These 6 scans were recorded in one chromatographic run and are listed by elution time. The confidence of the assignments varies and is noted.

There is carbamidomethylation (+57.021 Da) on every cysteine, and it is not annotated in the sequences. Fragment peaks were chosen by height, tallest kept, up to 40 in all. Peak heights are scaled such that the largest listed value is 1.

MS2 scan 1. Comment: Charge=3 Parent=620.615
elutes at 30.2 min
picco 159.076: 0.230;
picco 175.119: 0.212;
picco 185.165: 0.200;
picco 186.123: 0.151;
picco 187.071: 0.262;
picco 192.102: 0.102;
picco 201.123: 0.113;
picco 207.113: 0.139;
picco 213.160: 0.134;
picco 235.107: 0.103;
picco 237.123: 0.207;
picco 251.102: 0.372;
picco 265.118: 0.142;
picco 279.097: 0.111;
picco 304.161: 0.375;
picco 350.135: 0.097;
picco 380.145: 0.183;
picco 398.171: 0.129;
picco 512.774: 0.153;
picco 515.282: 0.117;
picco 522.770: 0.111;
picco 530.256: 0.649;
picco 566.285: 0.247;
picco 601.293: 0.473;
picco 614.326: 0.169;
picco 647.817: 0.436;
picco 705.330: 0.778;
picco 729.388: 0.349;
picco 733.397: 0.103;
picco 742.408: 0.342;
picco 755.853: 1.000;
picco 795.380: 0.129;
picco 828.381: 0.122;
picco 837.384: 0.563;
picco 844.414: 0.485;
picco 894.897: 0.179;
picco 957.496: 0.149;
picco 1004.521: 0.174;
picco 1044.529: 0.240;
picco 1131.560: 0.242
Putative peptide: QFM[Oxidation]AYDMIDKAPEER
Assignment confidence: 55%
Close rivals: QFMAYDM[Oxidation]IDKAPEER [45%]
Localization is not certain.
Marked peaks (top candidate):
175.119  y1
304.161  y2
530.256  y4
601.293  y5
729.388  y6
844.414  y7
957.496  y8
350.135  internal AYD

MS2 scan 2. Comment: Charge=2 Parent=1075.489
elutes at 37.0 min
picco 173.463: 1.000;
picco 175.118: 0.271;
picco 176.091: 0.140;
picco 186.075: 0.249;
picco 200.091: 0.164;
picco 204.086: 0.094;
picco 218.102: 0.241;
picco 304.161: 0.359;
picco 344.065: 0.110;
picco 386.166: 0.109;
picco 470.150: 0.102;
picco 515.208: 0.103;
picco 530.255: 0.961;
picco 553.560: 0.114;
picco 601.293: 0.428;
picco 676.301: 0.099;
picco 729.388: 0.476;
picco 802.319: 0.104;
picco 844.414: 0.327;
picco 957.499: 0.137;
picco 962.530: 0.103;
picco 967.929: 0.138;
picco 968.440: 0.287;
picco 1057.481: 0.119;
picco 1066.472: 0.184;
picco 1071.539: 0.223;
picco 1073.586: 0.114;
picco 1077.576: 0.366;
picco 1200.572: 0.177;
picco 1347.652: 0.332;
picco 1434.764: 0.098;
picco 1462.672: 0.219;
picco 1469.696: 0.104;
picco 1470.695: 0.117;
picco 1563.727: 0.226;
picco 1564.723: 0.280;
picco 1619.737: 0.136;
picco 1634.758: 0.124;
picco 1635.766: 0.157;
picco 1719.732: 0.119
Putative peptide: HGGADFTPFDM[Oxidation]IDKAPEER picked at isotope +1
Assignment confidence: 85%
Close rivals: none of these [15%]
Elemental formula: C93H137N25O32S; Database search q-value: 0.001; Order taken from the database: H1-F6, T7-M11, P16-E17
Marked peaks:
175.118  y1
304.161  y2
530.255  y4
601.293  y5
729.388  y6
844.414  y7
957.499  y8
1564.723  y13
1066.472  parent-NH3++

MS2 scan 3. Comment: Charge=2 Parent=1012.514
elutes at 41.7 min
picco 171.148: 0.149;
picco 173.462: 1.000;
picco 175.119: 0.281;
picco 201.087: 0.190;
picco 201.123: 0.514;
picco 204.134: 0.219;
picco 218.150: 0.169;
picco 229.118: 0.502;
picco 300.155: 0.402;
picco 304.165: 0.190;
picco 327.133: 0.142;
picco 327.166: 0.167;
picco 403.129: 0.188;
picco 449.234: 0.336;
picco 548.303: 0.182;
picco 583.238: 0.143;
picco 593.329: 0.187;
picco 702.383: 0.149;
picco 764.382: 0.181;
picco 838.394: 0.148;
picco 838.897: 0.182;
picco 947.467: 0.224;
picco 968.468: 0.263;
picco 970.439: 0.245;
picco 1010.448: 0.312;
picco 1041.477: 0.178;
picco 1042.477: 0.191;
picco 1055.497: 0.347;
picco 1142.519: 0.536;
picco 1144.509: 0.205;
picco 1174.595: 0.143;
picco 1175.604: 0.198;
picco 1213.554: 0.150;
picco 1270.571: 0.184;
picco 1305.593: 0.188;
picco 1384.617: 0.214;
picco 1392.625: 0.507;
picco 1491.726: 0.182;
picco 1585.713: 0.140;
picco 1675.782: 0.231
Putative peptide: FGVVEGLM[Oxidation]TTVHSTTATQK picked at isotope +1
Assignment confidence: 70%
Close rivals: none of these [30%]
Marked peaks:
548.303  y5
1174.595  y11
1491.726  y14
304.165  b3
702.383  b7
1175.604  y11 13C

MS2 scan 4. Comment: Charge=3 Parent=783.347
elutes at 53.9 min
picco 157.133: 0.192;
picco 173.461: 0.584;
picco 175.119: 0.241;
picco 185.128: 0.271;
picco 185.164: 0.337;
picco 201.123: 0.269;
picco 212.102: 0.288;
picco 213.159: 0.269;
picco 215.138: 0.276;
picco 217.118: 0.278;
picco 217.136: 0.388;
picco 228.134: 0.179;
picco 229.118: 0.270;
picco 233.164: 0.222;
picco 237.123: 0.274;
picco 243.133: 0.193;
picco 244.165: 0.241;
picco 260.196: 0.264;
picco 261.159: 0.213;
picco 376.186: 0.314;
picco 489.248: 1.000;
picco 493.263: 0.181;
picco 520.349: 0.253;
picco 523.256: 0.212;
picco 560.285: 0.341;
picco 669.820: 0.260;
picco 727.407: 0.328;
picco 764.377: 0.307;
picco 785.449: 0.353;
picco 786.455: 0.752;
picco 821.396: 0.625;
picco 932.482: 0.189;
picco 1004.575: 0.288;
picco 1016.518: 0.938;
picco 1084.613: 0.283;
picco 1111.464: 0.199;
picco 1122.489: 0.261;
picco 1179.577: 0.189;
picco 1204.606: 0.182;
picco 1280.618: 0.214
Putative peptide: VLEDM[Oxidation]GYETGLGDEGGFAPNMK picked at isotope +2
Assignment confidence: 90%
Elemental formula: C100H152N24O37S2; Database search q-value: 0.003; Order taken from the database: V1-L2, E3-G10, G12-E14, G16-F17, P19-K22
Marked peaks:
489.248  y4
560.285  y5
764.377  y7
821.396  y8
1122.489  y11
213.159  b2
1111.464  b10
185.164  a2
228.134  internal GLG

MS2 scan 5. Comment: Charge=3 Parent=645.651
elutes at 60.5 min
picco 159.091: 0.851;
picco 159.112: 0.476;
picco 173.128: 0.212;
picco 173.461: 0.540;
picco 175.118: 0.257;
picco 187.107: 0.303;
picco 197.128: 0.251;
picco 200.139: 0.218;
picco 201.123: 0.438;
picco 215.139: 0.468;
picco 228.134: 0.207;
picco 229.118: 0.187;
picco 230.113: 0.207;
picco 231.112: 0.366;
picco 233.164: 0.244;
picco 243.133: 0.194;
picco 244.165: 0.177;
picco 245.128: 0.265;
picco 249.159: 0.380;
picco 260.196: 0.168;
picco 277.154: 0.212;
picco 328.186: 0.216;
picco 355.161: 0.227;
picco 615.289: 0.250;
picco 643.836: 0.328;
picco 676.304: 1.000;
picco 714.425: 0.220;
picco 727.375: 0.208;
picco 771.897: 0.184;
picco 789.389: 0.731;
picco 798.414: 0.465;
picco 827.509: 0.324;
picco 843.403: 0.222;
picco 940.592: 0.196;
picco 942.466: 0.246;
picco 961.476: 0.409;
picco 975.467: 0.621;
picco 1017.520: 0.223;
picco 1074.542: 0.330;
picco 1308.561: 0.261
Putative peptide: GVM[Oxidation]N[Deamidated]AVNNVNTEINDALK picked at isotope +2
Assignment confidence: 10%
Close rivals: GVM[Oxidation]NAVN[Deamidated]NVNTEINDALK picked at isotope +2 [10%]; GVM[Oxidation]NAVNN[Deamidated]VNTEINDALK picked at isotope +2 [10%]; none of these [70%]
Marked peaks (top candidate):
260.196  y2
1017.520  y9
328.186  y6-H2O++
355.161  b4-CH4SO

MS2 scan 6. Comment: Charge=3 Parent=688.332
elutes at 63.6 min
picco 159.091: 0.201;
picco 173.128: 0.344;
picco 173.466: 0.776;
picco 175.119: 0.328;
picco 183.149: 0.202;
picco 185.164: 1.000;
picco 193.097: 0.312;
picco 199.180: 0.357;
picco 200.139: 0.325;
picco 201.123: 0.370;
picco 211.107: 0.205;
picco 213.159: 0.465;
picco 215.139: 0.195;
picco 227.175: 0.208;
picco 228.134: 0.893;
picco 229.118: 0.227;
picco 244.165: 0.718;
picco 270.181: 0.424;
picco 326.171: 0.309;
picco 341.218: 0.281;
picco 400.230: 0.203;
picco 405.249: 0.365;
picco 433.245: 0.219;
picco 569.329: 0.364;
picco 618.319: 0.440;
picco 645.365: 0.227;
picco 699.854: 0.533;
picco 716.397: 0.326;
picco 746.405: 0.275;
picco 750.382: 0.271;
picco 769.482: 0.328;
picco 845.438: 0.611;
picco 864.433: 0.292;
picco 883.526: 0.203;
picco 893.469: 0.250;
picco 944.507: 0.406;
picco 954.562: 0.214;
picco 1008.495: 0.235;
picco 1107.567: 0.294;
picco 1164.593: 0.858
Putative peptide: GNVVNPDEVIDEYGADSLR picked at isotope +1
Assignment confidence: 50%
Close rivals: ASGYTFSNSWM[Oxidation]NWVKLR [5%]; none of these [45%]
More than one sequence is compatible with the scan.
Marked peaks (top candidate):
175.119  y1
618.319  y6

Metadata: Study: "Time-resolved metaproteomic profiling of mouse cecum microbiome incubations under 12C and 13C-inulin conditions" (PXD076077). Peptides were generated by digestion with trypsin. The mass spectrometer used was Orbitrap Fusion, with HCD as the fragmentation method.